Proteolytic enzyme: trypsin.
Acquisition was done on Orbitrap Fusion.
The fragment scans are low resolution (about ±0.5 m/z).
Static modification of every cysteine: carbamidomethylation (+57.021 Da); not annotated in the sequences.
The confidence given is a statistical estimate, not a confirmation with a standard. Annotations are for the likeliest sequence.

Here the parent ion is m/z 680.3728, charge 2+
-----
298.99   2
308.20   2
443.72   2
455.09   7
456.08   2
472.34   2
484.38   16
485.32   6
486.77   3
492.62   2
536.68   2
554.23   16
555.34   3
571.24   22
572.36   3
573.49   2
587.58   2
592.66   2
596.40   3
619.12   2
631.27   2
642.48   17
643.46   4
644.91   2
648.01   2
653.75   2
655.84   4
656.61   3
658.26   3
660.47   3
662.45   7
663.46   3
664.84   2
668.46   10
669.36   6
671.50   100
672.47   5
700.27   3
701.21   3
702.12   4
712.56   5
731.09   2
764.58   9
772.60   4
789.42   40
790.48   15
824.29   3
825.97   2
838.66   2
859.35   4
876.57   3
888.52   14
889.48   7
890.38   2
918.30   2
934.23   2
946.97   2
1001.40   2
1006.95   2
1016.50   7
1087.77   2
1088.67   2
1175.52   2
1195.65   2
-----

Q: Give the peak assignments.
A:
* 671.50 = p-H2O++
* 789.42 = y7
* 571.24 = b6 or y5
* 642.48 = y6
* 554.23 = b6-NH3 or y5-NH3
* 484.38 = y4
* 790.48 = y7 13C
* 888.52 = y8
* 455.09 = b5-NH3
* 1016.50 = y9
* 889.48 = y8 13C
* 485.32 = y4 13C
* 643.46 = y6 13C
* 859.35 = b9-NH3
* 876.57 = b9
* 701.21 = b7-NH3
* 700.27 = b7-H2O
* 1087.77 = y10
* 472.34 = b5
* 456.08 = b5-NH3 13C

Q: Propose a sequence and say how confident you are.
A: QGSAQVFASPLVR, 99%

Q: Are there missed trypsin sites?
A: It has none.

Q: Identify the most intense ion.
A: mz=671.50; ion=p-H2O++; description=the whole peptide after loss of water